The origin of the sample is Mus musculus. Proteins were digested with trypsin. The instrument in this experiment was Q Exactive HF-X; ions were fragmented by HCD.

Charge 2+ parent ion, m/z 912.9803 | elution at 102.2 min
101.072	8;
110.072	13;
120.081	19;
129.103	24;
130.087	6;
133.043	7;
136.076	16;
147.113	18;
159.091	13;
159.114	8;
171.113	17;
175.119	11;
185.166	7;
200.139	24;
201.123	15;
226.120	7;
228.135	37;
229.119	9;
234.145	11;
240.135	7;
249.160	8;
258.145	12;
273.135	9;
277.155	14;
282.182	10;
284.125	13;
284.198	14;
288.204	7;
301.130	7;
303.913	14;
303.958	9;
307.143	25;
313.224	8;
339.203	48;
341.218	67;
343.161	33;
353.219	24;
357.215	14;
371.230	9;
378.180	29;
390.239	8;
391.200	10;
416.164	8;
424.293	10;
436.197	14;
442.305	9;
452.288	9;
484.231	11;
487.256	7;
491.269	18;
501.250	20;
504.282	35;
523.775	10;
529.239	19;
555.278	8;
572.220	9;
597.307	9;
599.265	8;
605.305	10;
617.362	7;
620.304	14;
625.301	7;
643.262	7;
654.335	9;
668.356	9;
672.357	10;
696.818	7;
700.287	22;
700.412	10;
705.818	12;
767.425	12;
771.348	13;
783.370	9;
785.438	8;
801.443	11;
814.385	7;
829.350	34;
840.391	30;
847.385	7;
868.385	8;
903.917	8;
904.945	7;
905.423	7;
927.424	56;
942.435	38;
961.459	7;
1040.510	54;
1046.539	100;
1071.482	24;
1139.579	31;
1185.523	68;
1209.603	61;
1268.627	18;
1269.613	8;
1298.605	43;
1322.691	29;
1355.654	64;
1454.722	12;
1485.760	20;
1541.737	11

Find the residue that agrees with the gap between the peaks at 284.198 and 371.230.
The gap comes to 87.032. The residue that fits is serine (S), residue mass 87.032.

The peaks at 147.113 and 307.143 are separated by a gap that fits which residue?
The peaks are 160.030 apart, matching cysteine (C) with carbamidomethylation with residue mass 160.031.

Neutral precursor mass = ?
The m/z less the proton mass (1.00728), all multiplied by 2, is 1823.946 Da.

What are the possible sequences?
IGLSVSEVISGYEIAC[Carbamidomethyl]K
Confidence: 0.90

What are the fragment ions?
ion	m/z
y1-H2O	129.103
y1-NH3	130.087
imm. C(cam)	133.043
imm. Y	136.076
y1	147.113
b2	171.113
int(GLS-H2O)	240.135
int(GLS)	258.145
b3	284.198
y2	307.143
b4-H2O	353.219
int(GLSV)	357.215
b4	371.230
y3	378.180
b5-H2O	452.288
y4	491.269
y5	620.304
b7-H2O	668.356
b8-H2O	767.425
y6	783.370
b8	785.438
y7	840.391
y8	927.424
y9	1040.510
y10	1139.579
y11	1268.627
y12	1355.654
y13	1454.722
y14	1541.737
Looks chimeric with: LDNWLNELETYC[Carbamidomethyl]TR, charge 2, m/z 913.92; its peaks: y1 175.119, b2 229.119, b3 343.161, y3 436.197, b4 529.239, y4 599.265, y6 829.350, y7 942.435, y8 1071.482, y9 1185.523, y10 1298.605